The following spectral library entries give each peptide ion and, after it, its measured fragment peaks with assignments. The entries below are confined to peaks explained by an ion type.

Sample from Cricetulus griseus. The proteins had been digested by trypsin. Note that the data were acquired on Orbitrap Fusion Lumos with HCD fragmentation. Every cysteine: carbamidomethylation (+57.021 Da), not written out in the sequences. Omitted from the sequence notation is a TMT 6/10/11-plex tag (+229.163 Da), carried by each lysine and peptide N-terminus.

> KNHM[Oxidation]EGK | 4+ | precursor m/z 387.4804
230.170|6025 = intact tag
280.182|627 = b3+++
294.218|2151 = b1++
351.239|10000 = b2++
376.276|2508 = y1+
411.255|1726 = b3-NH3++
419.768|3789 = b3++
433.297|6824 = y2+
544.329|1750 = y3-H2O+
562.340|3472 = y3+
587.428|396 = b1+
645.376|1183 = y4-CH4SO+
701.471|753 = b2+
Posterior probability: 99%